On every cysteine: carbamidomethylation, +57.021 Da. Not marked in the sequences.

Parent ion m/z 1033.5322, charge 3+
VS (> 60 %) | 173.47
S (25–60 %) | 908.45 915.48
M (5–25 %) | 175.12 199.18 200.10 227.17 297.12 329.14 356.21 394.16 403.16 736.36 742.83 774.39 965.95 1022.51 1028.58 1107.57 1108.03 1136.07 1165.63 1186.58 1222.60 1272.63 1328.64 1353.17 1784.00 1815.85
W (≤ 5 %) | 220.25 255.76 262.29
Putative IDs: {"LLEAQTATGGIIDPEYNFHLPTEIATQR": 0.90}
Formula: C138H216N36O45 | Calculated monoisotopic mass: 3097.5720 Da | Cleavages seen: 13 of 27 | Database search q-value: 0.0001 | Precursor neutral mass: 3097.575 Da | Residues whose order the peaks leave open: A4-Q5, T6-A7, G10-I11, P14-F18, P21-Q27
Matched peaks: 175.12 is y1+; 199.18 is a2+; 200.10 is AQ internal; 227.17 is b2+; 329.14 is EAQ internal; 356.21 is b3+; 908.45 is y15++; 915.48 is y8+; 965.95 is y16++; 1022.51 is y17++; 1028.58 is y9+; 1107.57 is y19++; 1136.07 is y20++; 1165.63 is y10+; 1186.58 is y21++; 1272.63 is y23++

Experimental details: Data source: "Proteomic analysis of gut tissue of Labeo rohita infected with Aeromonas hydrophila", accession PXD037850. Species sampled: Labeo rohita. Sample conditions: material: intestine tissue; treatment: vehicle (PBS injection); time: 48 hours post infection. The protein sample was treated with trypsin for digestion. The spectra come from Orbitrap Fusion, and fragmentation was by HCD.